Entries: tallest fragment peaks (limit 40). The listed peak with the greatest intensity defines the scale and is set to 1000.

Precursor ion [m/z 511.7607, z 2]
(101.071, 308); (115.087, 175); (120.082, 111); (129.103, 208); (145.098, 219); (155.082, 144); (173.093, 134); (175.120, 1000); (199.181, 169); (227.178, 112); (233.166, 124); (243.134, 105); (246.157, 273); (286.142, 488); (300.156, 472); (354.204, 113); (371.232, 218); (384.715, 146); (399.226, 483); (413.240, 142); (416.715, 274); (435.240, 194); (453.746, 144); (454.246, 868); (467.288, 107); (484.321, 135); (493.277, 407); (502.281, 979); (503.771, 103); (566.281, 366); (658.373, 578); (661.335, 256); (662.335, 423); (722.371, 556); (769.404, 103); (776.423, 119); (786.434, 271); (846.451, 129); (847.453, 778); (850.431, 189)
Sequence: ATQGVMLM[Oxidation]R
Confidence: good, 95%
Molecular formula: C41H75N13O13S2
Explained intensity: 41%
Protein match: DNA gyrase subunit A (gyrA, A0A1M6D0Y0)
Position in protein: 784-792
Observed mass: 1021.507 Da
Order not fixed by the main ion series: A1-T2, G4-V5, L7-M8
Identified fragments: y1 175.120 | y3 435.240 | y4 566.281 | y6 722.371 | y7 850.431 | b2 173.093 | y4-CH4SO 502.281 | y6-CH4SO 658.373 | y7-CH4SO 786.434 | b2-H2O 155.082 | a2 145.098 | Q immonium 101.071

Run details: This sample is of Desulfofundulus sp. TPOSR origin. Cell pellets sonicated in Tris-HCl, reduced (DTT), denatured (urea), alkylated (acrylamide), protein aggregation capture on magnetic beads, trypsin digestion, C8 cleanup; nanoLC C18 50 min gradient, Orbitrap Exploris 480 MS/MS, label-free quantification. Sample conditions: strain: TPOSR (DSM 110707); genome: GCF_011393055.1; material: cells; treatment: lactate (20 mM) as electron donor; time: mid-exponential phase. The proteins were cleaved with trypsin. Mass spectrometer: Orbitrap Exploris 480. Fragmentation method: HCD.